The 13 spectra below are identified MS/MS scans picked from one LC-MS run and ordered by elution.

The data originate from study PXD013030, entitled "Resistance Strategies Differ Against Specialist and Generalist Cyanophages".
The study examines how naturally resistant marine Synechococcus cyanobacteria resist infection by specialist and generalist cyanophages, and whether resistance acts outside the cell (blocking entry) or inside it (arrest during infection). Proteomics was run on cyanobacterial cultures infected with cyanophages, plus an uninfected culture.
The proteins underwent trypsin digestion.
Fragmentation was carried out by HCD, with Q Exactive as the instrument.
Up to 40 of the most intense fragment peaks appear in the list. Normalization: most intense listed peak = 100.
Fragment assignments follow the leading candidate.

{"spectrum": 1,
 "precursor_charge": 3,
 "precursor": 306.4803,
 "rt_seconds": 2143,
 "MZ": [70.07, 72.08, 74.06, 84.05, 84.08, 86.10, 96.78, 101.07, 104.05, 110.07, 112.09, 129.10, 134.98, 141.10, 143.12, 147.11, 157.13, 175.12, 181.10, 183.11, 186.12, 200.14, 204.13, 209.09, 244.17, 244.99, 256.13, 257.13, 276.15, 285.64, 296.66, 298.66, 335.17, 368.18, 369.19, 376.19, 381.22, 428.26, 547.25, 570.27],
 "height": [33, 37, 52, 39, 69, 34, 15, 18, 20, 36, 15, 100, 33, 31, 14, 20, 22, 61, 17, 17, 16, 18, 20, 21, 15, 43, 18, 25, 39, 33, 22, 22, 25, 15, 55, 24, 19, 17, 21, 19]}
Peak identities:
- 175.12: y1
- 376.19: y3
- 257.13: y4++
- 570.27: y5
- 285.64: y5++
- 335.17: y6++
- 74.06: a1
- 72.08: imm V
- 104.05: imm M
- 110.07: imm H
- 112.09: imm R-NH3
Possible sequences:
1. TM(ox)VGHNSR (99%)
PTMs: oxidation on M2 | Calculated monoisotopic mass: 916.4185 Da | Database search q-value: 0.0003 | Neutral mass: 916.419 Da

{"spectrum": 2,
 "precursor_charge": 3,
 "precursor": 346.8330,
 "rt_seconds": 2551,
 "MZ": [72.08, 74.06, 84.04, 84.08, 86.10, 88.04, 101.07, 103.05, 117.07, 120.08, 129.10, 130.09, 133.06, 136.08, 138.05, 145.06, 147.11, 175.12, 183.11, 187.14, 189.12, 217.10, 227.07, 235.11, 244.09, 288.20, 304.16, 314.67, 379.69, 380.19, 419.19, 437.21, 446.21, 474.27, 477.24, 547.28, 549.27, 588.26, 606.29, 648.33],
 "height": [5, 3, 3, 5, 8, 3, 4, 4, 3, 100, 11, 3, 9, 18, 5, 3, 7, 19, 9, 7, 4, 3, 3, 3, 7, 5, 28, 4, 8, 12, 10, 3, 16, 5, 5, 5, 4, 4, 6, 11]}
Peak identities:
- 175.12: y1
- 304.16: y2
- 419.19: y3
- 547.28: y4
- 648.33: y5
- 446.21: y7++
- 379.69: y6-H2O++
- 380.19: y6-NH3++
- 437.21: y7-H2O++
- 235.11: a2
- 244.09: internal DQ
- 74.06: imm T
- 84.04: imm E-H2O
- 84.08: imm K-NH3
- 88.04: imm D
- 101.07: imm Q
- 120.08: imm F
Possible sequences:
1. FDQTKDER (99%)
PTMs: none | Calculated monoisotopic mass: 1037.4778 Da | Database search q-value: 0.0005 | Neutral mass: 1037.477 Da

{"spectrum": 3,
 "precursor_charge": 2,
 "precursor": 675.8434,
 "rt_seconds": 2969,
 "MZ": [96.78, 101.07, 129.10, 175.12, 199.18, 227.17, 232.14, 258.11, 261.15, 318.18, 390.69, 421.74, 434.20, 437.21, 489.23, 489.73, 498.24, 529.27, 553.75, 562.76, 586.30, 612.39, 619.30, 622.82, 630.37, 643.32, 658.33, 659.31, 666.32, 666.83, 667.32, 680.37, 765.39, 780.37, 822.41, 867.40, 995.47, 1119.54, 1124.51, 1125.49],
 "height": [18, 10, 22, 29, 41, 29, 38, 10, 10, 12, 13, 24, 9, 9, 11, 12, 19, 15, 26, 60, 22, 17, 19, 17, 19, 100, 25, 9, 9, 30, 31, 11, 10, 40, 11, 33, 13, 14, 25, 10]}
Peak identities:
- 175.12: y1
- 232.14: y2
- 529.27: y5
- 586.30: y6
- 643.32: y7
- 780.37: y8
- 390.69: y8++
- 867.40: y9
- 434.20: y9++
- 995.47: y10
- 498.24: y10++
- 1124.51: y11
- 562.76: y11++
- 619.30: y12++
- 227.17: b2
- 765.39: b7
- 822.41: b8
- 1119.54: b11
- 489.23: y10-H2O++
- 489.73: y10-NH3++
- 553.75: y11-H2O++
- 199.18: a2
- 666.83: precursor-H2O++
- 667.32: precursor-NH3++
- 258.11: internal EQ
- 101.07: imm Q
Possible sequences:
1. LIEQSHGGPAEGR (99%)
PTMs: none | Calculated monoisotopic mass: 1349.6688 Da | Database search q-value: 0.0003 | Neutral mass: 1349.672 Da

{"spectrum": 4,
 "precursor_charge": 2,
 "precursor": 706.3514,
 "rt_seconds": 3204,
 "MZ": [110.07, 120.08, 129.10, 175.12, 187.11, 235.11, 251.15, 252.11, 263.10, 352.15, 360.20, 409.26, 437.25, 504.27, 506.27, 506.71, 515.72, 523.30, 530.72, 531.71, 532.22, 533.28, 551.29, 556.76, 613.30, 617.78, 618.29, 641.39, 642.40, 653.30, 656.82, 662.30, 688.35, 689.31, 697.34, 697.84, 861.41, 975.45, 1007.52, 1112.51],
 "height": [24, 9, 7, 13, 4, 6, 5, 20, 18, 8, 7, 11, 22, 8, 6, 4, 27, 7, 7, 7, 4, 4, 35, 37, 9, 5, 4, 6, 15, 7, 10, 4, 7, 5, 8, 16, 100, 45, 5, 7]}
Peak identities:
- 175.12: y1
- 360.20: y3
- 861.41: y8
- 975.45: y9
- 1112.51: y10
- 556.76: y10++
- 613.30: y11++
- 656.82: y12++
- 187.11: b2
- 437.25: b4
- 551.29: b5
- 533.28: b5-H2O
- 409.26: a4
- 523.30: a5
- 697.34: precursor-H2O++
- 697.84: precursor-NH3++
- 251.15: internal IH
- 252.11: internal HN
- 110.07: imm H
Possible sequences:
1. VSIHNPSSTEGQR (99%)
PTMs: none | Calculated monoisotopic mass: 1410.6852 Da | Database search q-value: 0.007 | Neutral mass: 1410.688 Da

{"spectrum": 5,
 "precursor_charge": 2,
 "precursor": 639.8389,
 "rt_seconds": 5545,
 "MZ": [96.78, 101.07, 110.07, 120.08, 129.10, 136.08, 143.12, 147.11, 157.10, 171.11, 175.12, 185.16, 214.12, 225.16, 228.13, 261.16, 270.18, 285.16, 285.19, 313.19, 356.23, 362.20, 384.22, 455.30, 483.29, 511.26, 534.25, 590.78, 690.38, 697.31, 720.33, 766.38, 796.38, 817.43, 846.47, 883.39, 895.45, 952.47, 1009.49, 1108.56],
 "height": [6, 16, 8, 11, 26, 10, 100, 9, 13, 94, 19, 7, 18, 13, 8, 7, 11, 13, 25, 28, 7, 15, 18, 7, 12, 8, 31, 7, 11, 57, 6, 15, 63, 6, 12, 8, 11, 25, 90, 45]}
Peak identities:
- 147.11: y1
- 261.16: y2
- 362.20: y3
- 534.25: y5
- 697.31: y6
- 796.38: y7
- 895.45: y8
- 952.47: y9
- 1009.49: y10
- 1108.56: y11
- 171.11: b2
- 270.18: b3
- 384.22: b5
- 483.29: b6
- 129.10: y1-H2O
- 143.12: a2
- 356.23: a5
- 455.30: a6
- 157.10: internal VG
- 214.12: internal VGG
- 313.19: internal VVGG
- 136.08: imm Y
Possible sequences:
1. AVVGGVVYGDTNK (99%)
PTMs: none | Calculated monoisotopic mass: 1277.6616 Da | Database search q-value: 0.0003 | Neutral mass: 1277.663 Da

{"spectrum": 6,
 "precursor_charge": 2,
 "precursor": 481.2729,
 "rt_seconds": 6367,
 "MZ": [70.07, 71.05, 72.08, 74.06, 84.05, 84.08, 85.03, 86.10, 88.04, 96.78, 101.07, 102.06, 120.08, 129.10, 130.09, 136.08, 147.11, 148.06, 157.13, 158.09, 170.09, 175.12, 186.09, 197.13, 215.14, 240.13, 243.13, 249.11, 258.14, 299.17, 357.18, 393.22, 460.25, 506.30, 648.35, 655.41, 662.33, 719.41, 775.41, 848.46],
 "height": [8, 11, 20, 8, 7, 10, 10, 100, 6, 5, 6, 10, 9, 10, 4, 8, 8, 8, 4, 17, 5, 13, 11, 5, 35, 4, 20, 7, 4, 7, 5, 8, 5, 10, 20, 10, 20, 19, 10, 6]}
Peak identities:
- 147.11: y1
- 393.22: y3
- 506.30: y4
- 719.41: y6
- 848.46: y7
- 243.13: b2
- 357.18: b3
- 129.10: y1-H2O
- 130.09: y1-NH3
- 655.41: y6-CH4SO
- 215.14: a2
- 72.08: imm V
- 84.05: imm E-H2O
- 84.08: imm K-NH3
- 86.10: imm L/I
- 102.06: imm E
Possible sequences:
1. LENVLM(ox)VK (99%)
PTMs: oxidation on M6 | Calculated monoisotopic mass: 960.5314 Da | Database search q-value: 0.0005 | Neutral mass: 960.531 Da

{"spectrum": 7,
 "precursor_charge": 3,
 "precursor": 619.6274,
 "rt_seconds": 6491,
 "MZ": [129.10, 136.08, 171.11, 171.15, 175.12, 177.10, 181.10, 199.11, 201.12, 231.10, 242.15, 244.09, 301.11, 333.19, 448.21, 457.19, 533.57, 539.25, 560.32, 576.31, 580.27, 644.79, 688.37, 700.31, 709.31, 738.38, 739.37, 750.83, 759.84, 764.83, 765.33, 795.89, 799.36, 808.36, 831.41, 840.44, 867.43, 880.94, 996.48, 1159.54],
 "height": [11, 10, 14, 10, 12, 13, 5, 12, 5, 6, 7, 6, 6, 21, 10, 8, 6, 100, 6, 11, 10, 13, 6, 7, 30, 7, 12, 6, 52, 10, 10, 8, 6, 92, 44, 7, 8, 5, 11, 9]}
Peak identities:
- 175.12: y1
- 333.19: y3
- 448.21: y4
- 576.31: y5
- 739.37: y6
- 867.43: y7
- 996.48: y8
- 1159.54: y9
- 580.27: y9++
- 644.79: y10++
- 709.31: y11++
- 759.84: y12++
- 808.36: y13++
- 539.25: y13+++
- 242.15: b3
- 700.31: y11-H2O++
- 750.83: y12-H2O++
- 799.36: y13-H2O++
- 171.11: internal GI
- 181.10: internal PT-H2O
- 199.11: internal PT
- 231.10: internal TE
- 457.19: internal PTEE
- 136.08: imm Y
Possible sequences:
1. AGIPTEEYEQYKDGTR (99%)
PTMs: none | Calculated monoisotopic mass: 1855.8588 Da | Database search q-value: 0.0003 | Neutral mass: 1855.860 Da

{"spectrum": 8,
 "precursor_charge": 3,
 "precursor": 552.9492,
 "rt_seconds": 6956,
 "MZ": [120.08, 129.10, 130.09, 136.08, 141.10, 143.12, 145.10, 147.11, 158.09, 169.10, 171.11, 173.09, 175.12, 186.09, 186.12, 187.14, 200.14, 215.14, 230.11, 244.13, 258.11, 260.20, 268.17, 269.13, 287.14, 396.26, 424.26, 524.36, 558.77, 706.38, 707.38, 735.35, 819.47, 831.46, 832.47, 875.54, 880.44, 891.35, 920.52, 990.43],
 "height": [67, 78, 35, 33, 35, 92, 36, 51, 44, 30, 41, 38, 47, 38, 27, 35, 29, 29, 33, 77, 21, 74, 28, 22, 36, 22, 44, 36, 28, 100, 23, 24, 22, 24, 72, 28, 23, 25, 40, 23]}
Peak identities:
- 147.11: y1
- 260.20: y2
- 558.77: y10++
- 171.11: b2
- 129.10: y1-H2O
- 130.09: y1-NH3
- 735.35: y13-NH3++
- 143.12: a2
Possible sequences:
1. AVQEITADM(ox)HGLDLK (90%)
PTMs: oxidation on M9 | Calculated monoisotopic mass: 1655.8189 Da | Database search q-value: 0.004 | Neutral mass: 1655.826 Da

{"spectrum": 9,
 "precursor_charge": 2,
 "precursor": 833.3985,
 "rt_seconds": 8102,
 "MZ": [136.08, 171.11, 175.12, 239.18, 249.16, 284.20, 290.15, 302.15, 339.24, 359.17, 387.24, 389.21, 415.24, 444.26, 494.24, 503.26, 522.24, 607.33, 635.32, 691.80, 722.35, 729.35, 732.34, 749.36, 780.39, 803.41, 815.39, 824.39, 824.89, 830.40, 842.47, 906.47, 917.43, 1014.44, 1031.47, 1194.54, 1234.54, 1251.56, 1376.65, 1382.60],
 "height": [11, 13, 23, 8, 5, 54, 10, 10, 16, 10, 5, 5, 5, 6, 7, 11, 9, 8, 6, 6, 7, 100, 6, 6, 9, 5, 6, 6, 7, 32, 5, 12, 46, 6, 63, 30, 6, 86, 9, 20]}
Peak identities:
- 175.12: y1
- 290.15: y2
- 389.21: y3
- 503.26: y4
- 729.35: y6
- 830.40: y7
- 917.43: y8
- 1031.47: y9
- 1194.54: y10
- 1251.56: y11
- 1382.60: y12
- 691.80: y12++
- 171.11: b2
- 284.20: b3
- 415.24: b4
- 635.32: b6
- 749.36: b7
- 1376.65: b13
- 1014.44: y9-NH3
- 732.34: b7-NH3
- 387.24: a4
- 607.33: a6
- 824.39: precursor-H2O++
- 824.89: precursor-NH3++
- 302.15: internal GLM
- 359.17: internal GLMG
- 136.08: imm Y
Possible sequences:
1. IGLMGYNSTPENVDR (99%)
PTMs: none | Calculated monoisotopic mass: 1664.7828 Da | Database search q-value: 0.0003 | Neutral mass: 1664.782 Da

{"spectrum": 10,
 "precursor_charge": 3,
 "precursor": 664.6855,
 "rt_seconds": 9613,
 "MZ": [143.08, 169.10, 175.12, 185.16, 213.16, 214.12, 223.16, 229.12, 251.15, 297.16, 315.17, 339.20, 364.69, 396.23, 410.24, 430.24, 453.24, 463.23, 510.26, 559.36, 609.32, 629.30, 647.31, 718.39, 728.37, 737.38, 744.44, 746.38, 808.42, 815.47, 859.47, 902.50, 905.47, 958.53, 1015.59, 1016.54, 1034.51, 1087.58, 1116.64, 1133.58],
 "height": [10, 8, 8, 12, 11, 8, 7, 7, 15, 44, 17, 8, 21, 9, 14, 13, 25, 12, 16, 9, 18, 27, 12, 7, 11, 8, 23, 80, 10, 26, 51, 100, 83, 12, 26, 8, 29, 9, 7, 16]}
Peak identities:
- 510.26: y4
- 609.32: y5
- 737.38: y6
- 808.42: y7
- 905.47: y8
- 453.24: y8++
- 1034.51: y9
- 1133.58: y10
- 251.15: b2
- 463.23: b4
- 746.38: b7
- 859.47: b8
- 430.24: b8++
- 958.53: b9
- 1087.58: b10
- 629.30: b6-H2O
- 728.37: b7-H2O
- 364.69: b7-H2O++
- 223.16: a2
- 718.39: a7
- 169.10: internal PA
- 185.16: internal VL-CO
- 213.16: internal VL
- 229.12: internal VE
- 297.16: internal PAQ
Possible sequences:
1. HLPDPSVLVEPAQVYAEK (99%)
PTMs: none | Calculated monoisotopic mass: 1991.0364 Da | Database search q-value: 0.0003 | Neutral mass: 1991.035 Da

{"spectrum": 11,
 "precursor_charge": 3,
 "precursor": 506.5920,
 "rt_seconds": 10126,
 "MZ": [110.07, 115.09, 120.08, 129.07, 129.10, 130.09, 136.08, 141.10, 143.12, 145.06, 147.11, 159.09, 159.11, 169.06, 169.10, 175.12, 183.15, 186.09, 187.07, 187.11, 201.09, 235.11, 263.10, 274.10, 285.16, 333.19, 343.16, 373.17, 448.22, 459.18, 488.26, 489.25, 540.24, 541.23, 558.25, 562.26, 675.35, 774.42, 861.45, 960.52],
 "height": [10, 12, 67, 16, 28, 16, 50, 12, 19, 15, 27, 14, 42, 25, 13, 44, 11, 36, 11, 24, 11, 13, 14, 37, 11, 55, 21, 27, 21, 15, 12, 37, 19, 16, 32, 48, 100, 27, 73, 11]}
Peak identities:
- 147.11: y1
- 333.19: y2
- 448.22: y3
- 562.26: y4
- 675.35: y5
- 774.42: y6
- 861.45: y7
- 960.52: y8
- 186.09: b2
- 459.18: b5
- 558.25: b6
- 129.10: y1-H2O
- 130.09: y1-NH3
- 169.06: b2-NH3
- 540.24: b6-H2O
- 541.23: b6-NH3
- 145.06: internal SG
- 159.11: internal VS-CO
- 169.10: internal VS-H2O
- 187.07: internal GE
- 187.11: internal VS
- 274.10: internal SGE
- 343.16: internal LND
- 373.17: internal SGEV
- 159.09: imm W
Possible sequences:
1. GQSGEVVSVLNDWK (99%)
PTMs: none | Calculated monoisotopic mass: 1516.7522 Da | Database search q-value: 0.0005 | Neutral mass: 1516.754 Da

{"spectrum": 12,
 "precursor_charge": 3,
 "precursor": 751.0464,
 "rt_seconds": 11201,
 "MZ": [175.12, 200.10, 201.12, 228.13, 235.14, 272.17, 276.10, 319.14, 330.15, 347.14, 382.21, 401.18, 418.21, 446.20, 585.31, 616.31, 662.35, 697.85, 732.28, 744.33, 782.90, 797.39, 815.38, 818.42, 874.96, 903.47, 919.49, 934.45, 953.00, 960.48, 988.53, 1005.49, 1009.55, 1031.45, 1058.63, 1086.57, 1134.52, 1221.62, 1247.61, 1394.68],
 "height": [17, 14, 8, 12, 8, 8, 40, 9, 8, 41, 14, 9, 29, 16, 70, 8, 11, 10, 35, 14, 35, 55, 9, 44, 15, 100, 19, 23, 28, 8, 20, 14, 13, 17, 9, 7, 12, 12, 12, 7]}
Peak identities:
- 175.12: y1
- 585.31: y5
- 797.39: y7
- 934.45: y8
- 1005.49: y9
- 1134.52: y10
- 1247.61: y11
- 1394.68: y12
- 697.85: y12++
- 782.90: y14++
- 818.42: y15++
- 874.96: y16++
- 903.47: y17++
- 953.00: y18++
- 988.53: y19++
- 276.10: b3
- 347.14: b4
- 446.20: b5
- 616.31: b7
- 382.21: b5-CH4SO
- 319.14: a4
- 418.21: a5
- 200.10: internal QA
- 228.13: internal AVG
Possible sequences:
1. AGM(ox)AVGLAGLFLEAHPDPNQAR (99%)
PTMs: oxidation on M3 | Calculated monoisotopic mass: 2250.1215 Da | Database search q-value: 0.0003 | Neutral mass: 2250.117 Da

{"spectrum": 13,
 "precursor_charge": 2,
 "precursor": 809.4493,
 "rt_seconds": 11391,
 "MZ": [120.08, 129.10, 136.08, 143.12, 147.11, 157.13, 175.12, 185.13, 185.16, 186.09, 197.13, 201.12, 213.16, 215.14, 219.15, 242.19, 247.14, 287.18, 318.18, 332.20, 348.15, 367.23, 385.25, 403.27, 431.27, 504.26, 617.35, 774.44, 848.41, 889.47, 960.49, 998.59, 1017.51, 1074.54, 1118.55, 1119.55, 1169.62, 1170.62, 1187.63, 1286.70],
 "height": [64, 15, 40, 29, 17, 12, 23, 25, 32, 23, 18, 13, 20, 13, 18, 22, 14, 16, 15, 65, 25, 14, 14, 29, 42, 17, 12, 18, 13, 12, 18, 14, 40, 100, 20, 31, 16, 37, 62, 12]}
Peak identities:
- 147.11: y1
- 774.44: y7
- 889.47: y8
- 1017.51: y10
- 1074.54: y11
- 1187.63: y12
- 1286.70: y13
- 185.13: b2
- 332.20: b3
- 431.27: b4
- 129.10: y1-H2O
- 242.19: y2-H2O
- 1169.62: y12-H2O
- 157.13: a2
- 403.27: a4
- 185.16: internal VI-CO
- 186.09: internal GGA
- 197.13: internal LT-H2O
- 213.16: internal VI
- 215.14: internal LT
- 219.15: internal FV-CO
- 247.14: internal FV
- 318.18: internal AFV
- 120.08: imm F
Possible sequences:
1. LAFVIGGADGLTNELK (99%)
PTMs: none | Calculated monoisotopic mass: 1616.8774 Da | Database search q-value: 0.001 | Neutral mass: 1616.884 Da